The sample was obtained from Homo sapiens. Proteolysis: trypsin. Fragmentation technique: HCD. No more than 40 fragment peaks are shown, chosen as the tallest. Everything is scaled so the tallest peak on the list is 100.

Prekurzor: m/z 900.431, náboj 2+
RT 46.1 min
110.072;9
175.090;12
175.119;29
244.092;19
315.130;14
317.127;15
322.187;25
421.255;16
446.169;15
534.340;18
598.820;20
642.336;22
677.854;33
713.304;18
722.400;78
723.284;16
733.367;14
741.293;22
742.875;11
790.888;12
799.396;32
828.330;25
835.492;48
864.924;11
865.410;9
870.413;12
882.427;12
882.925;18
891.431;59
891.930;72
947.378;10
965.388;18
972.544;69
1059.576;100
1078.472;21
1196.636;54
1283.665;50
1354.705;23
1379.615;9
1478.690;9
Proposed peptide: AMNEASHSHLGMLVFR (90%)
Modifications: none
Elemental formula: C77H122N24O22S2
Calculated monoisotopic mass: 1798.8607 Da
Taxon: Homo sapiens
Order not fixed by the main ion series: G11-M12
Annotated peaks:
110.072;9 = imm H
175.090;12 = a2
175.119;29 = y1
244.092;19 = NE internal
315.130;14 = NEA internal
317.127;15 = b3
322.187;25 = y2
421.255;16 = y3
446.169;15 = b4
534.340;18 = y4
598.820;20 = y10²⁺
642.336;22 = y11²⁺
677.854;33 = y12²⁺
713.304;18 = a7
722.400;78 = y6
723.284;16 = b7-H2O
733.367;14 = y13-H2O²⁺
741.293;22 = b7
742.875;11 = ?
790.888;12 = y14-NH3²⁺
799.396;32 = y14²⁺
828.330;25 = b8
835.492;48 = y7
864.924;11 = y15²⁺
865.410;9 = ?
870.413;12 = ?
882.427;12 = ?
882.925;18 = ?
891.431;59 = p-H2O²⁺
891.930;72 = p-NH3²⁺
947.378;10 = b9-H2O
965.388;18 = b9
972.544;69 = y8
1059.576;100 = y9
1078.472;21 = b10
1196.636;54 = y10
1283.665;50 = y11
1354.705;23 = y12
1379.615;9 = b13
1478.690;9 = b14